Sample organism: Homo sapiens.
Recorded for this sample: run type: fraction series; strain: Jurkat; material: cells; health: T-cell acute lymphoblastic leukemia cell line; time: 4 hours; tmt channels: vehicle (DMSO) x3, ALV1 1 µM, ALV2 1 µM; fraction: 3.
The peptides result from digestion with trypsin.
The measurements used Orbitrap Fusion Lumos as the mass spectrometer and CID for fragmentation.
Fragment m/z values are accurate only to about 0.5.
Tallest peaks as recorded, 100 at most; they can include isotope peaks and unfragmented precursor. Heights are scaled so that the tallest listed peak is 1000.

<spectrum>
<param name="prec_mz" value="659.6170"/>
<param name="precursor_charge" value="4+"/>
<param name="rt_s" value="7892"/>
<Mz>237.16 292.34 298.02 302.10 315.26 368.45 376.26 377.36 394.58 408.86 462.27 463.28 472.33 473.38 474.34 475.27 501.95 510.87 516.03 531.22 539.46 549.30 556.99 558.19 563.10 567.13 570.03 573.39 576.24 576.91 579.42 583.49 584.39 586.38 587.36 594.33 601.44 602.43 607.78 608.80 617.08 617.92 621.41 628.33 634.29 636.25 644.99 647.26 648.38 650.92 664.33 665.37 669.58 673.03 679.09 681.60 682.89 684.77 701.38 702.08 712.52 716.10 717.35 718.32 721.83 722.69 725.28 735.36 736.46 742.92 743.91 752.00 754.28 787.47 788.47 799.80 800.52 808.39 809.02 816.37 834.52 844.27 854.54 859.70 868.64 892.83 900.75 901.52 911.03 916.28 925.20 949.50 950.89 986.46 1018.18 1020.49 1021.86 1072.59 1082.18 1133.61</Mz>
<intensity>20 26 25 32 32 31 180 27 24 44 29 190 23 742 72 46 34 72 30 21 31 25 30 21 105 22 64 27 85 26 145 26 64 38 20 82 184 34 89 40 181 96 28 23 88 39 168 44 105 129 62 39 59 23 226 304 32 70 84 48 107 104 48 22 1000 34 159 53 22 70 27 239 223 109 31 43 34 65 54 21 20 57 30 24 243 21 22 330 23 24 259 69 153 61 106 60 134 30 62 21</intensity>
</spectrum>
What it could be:
#1 (tmt)-TMSVSVDALTIHNHLWQPK(tmt): 99%
Precursor error: +1.2 ppm | Cleavages seen: 15 of 18 | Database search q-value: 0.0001 | Organism: Homo sapiens | Order taken from the database: T1-M2, H12-H14
Fragment matches: y1 at 376.26, y1+i at 377.36, b2 at 462.27, y2 at 473.38, y2+i at 474.34, b3 at 549.30, y12(3+) at 563.10, b14(3+) at 579.42, y3-17 at 584.39, y3 at 601.44, y3+i at 602.43, y8(2+) at 644.99, b4 at 648.38, b16(3+) at 679.09, y9(2+) at 701.38, b17(3+) at 721.83, b5 at 735.36, b5+i at 736.46, y10(2+) at 752.00, b18(3+) at 754.28, y4 at 787.47, y4+i at 788.47, b6 at 834.52, b14(2+) at 868.64, y13(2+) at 901.52, b15(2+) at 925.20, b7 at 949.50, y14(2+) at 950.89, b16(2+) at 1018.18, b8 at 1020.49